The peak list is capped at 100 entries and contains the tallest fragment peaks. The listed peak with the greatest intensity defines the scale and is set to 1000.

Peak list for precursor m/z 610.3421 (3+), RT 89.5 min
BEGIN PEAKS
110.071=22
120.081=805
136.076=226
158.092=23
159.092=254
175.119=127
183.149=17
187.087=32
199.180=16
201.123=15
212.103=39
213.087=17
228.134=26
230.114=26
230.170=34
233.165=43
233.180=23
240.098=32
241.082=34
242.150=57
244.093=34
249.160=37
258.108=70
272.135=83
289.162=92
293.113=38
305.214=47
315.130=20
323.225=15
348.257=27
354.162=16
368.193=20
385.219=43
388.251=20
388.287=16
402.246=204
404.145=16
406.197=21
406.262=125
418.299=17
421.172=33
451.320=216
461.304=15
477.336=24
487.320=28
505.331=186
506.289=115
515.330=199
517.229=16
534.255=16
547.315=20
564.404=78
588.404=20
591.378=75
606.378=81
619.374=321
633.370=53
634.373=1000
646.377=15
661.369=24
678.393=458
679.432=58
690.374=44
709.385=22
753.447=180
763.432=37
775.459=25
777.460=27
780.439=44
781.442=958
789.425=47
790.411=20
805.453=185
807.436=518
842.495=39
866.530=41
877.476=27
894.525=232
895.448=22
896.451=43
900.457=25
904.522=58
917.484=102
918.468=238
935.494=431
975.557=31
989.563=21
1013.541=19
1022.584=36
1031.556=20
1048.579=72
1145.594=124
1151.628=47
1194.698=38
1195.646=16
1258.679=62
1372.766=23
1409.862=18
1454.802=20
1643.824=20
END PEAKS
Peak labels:
ion	m/z
imm F	120.081
imm Y	136.076
y1-NH3	158.092
y1	175.119
int. IN	228.134
int. QE-CO	230.114
int. QE-H2O	240.098
int. LQ	242.150
int. QE	258.108
y2-NH3	272.135
y2	289.162
int. EY	293.113
cleaved tag	305.214
y3-NH3	385.219
y3	402.246
int. EYI	406.197
b1	406.262
int. QEY	421.172
a2	477.336
b2-H2O	487.320
b2	505.331
y4	515.330
int. LQEY	534.255
a3	606.378
b3	634.373
y5-NH3	661.369
y5	678.393
a4	753.447
b4-H2O	763.432
b4	781.442
y6-H2O	789.425
y6-NH3	790.411
y6	807.436
a5	866.530
b5	894.525
y7-H2O	917.484
y7-NH3	918.468
y7	935.494
b6	1022.584
y8-NH3	1031.556
y8	1048.579
b7	1151.628
y9	1195.646
Best hit: (+304.21)-TVEFLQEYIINR [very high]
Mods: a TMTpro tag on the N-terminus | Chemical formula: C78[13C]7H134N18[15N]2O24 | Monoisotopic mass: 1828.0055 Da | Precursor error: -0.6 ppm | Explained intensity: 72% | Bond coverage: 11 of 11 | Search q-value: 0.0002 | Source protein: A-kinase anchor protein 8 (Akap8, Q63014) | Location: 427-438 | Precursor neutral mass: 1828.004 Da | Residues whose order the peaks leave open: none
Likely also present: (+304.21)-SNIWVAGDAAC(+57.02)FYDIK(+304.21) (4+), giving y1 451.320, b2 506.289, y2 564.404, b3 619.374, y3 679.432, b4 805.453, y4 842.495, b5 904.522, b6 975.557, y5 989.563

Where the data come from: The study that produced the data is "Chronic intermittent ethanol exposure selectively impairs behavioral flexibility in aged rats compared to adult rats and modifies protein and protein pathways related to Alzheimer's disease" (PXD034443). Source organism: Rattus norvegicus. Sample details: material: hippocampus; time: aged (70 weeks old at start); tmt mix: ethanol gavage and water gavage rats; fraction: 7. Digestion was done with trypsin. Instrument for these spectra: Q Exactive HF.